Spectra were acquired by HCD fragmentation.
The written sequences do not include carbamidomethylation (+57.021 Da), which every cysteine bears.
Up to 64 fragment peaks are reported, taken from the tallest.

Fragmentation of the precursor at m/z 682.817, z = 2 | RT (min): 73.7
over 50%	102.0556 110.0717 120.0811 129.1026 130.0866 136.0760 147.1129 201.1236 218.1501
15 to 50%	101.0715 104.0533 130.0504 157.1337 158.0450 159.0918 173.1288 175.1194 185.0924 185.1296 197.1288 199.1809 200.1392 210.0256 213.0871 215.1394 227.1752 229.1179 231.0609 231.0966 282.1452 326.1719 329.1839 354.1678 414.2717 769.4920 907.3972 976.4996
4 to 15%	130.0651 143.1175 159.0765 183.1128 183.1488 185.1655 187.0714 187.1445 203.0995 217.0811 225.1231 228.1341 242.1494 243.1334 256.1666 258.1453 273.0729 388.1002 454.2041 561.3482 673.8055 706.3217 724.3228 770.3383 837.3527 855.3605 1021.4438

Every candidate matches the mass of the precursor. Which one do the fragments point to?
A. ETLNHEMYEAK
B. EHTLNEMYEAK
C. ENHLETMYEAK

Candidate A, ETLNHEMYEAK. Match counts for b and y ions: 9 for A, 5 for B and 4 for C.

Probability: 90%
Fragment assignments:
147.1129: y1
218.1501: y2
770.3383: y6
907.3972: y7
454.2041: y7++
1021.4438: y8
231.0966: b2
724.3228: b6
855.3605: b7
129.1026: y1-H2O
130.0866: y1-NH3
200.1392: y2-H2O
201.1236: y2-NH3
329.1839: y3-H2O
213.0871: b2-H2O
326.1719: b3-H2O
706.3217: b6-H2O
837.3527: b7-H2O
102.0556: a1
203.0995: a2
673.8055: parent-H2O++
187.1445: internal TL-CO
197.1288: internal TL-H2O
215.1394: internal TL
228.1341: internal LN
104.0533: imm(M)
110.0717: imm(H)
136.0760: imm(Y)